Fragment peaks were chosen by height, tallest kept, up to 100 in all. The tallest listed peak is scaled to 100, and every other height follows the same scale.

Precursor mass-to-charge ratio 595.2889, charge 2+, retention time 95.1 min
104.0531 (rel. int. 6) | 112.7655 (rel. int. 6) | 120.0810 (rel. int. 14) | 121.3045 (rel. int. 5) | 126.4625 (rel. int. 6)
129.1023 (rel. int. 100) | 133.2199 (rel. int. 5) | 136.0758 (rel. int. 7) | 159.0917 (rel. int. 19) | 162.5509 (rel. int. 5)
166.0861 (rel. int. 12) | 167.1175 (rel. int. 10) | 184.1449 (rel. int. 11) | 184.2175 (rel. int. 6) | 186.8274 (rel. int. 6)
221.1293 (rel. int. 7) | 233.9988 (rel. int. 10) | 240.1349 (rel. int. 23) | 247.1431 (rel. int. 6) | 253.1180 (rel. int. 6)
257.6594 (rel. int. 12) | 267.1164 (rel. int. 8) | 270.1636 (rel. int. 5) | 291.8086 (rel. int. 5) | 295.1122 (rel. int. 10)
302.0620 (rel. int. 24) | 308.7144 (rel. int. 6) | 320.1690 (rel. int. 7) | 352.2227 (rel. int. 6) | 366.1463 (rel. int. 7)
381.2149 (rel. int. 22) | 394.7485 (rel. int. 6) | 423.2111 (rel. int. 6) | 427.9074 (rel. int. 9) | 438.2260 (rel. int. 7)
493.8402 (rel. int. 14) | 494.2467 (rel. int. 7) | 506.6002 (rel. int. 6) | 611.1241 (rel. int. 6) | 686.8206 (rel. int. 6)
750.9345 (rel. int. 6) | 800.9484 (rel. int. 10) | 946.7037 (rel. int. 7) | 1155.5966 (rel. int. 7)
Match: KMYAWEKSF [0.99]
Modified residues: none
Molecular formula: C57H80N12O14S
Calculated mass: 1188.5638 Da
Precursor error: -0.4 ppm
Explained intensity: 21%
Bonds covered: 5 of 8
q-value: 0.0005
Fragment ions: 166.0861 y1+, 253.1180 y2+, 381.2149 y3+, 423.2111 b3+, 494.2467 b4+, 104.0531 Imm-M, 120.0810 Imm-F, 136.0758 Imm-Y, 159.0917 Imm-W

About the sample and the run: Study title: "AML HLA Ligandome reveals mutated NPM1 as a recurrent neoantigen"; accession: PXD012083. The origin of the sample is Homo sapiens. Peptides analyzed as is, no protease digest. Peptides were fragmented with HCD.